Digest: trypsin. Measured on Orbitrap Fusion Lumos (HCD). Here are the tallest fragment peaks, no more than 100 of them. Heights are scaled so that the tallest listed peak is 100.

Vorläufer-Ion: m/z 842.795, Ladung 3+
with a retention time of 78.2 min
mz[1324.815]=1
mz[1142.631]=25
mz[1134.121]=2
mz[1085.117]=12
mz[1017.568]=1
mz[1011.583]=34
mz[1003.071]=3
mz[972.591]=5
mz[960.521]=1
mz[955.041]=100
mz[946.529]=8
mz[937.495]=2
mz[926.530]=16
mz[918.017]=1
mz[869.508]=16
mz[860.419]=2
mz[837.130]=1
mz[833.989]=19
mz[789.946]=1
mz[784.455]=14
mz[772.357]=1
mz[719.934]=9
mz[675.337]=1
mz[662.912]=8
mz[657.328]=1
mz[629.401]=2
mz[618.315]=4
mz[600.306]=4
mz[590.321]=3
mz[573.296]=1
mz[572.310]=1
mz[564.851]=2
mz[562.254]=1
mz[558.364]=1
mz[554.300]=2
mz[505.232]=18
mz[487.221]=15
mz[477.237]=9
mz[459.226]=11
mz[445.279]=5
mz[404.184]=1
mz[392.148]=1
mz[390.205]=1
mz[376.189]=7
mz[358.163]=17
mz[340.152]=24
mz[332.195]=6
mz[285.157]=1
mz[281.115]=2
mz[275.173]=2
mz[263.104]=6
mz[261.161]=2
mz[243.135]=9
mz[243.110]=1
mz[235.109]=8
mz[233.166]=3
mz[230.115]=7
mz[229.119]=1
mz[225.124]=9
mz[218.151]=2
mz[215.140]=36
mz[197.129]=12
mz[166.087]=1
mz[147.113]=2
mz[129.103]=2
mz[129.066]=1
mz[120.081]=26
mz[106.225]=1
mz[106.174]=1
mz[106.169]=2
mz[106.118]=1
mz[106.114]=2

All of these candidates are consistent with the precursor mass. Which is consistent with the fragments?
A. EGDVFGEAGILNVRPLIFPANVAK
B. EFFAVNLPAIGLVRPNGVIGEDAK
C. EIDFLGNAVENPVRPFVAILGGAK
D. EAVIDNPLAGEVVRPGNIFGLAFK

EIDFLGNAVENPVRPFVAILGGAK, labeled C. How many b and y ions match? 6 for A, 2 for B, 26 for C and 1 for D.

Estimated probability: 99%
What each peak is:
imm. F 120.08
int(GA) 129.07
y1-H2O 129.10
y1 147.11
int(PV) 197.13
a2 215.14
y2 218.15
b2-H2O 225.12
int(ID) 229.12
int(FL-CO) 233.17
int(DF-CO) 235.11
int(GNA) 243.11
b2 243.14
int(FL) 261.16
int(DF) 263.10
y3 275.17
int(LGN) 285.16
y4 332.20
b3-H2O 340.15
b3 358.16
int(IDF) 376.19
y5 445.28
a4 477.24
b4-H2O 487.22
b4 505.23
y6 558.36
y11^2 564.85
a5 590.32
b5-H2O 600.31
b5 618.32
y7 629.40
b6-H2O 657.33
y13^2 662.91
b6 675.34
y14^2 719.93
b7-NH3 772.36
y15^2 784.46
y16^2 833.99
precursor-NH3^3 837.13
b8 860.42
y17^2 869.51
y18-NH3^2 918.02
y18^2 926.53
y19-NH3^2 946.53
y19^2 955.04
y10 972.59
y20-NH3^2 1003.07
y20^2 1011.58
y21^2 1085.12
y22-NH3^2 1134.12
y22^2 1142.63
y13 1324.82